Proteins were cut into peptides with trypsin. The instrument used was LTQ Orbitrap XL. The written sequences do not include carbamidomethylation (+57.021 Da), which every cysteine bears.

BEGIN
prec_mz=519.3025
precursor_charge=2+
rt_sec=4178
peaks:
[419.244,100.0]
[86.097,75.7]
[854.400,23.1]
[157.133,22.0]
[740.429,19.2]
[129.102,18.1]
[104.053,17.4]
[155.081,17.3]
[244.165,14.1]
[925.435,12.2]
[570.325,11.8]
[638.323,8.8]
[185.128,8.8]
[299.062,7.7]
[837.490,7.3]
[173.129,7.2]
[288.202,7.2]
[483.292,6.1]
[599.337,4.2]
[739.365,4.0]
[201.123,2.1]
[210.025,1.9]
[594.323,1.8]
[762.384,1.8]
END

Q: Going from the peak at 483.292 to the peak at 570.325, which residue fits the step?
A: The interval measures 87.033 and matches serine (S), residue mass 87.032.

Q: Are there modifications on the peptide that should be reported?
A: Nope.

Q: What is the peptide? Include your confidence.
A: LSPGISPAAPK
P(correct): 99%

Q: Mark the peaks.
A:
ion	m/z
immonium L/I	86.10
y1-H2O	129.10
int(PG)	155.08
a2	173.13
b2	201.12
y2	244.17
y9++	419.24
y5	483.29
y6	570.33
y8	740.43

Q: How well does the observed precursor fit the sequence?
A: The calculated m/z equals 519.3031; accordingly, the error equals -1.2 ppm.

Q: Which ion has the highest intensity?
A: The signal at m/z 419.244 corresponds to y9++, namely the last 9 residues (PGISPAAPK), charge 2+.

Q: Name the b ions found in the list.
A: b2.

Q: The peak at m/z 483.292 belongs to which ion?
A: Ion: y5. m/z: 483.292. Corresponds to the last 5 residues (PAAPK), charge 1+.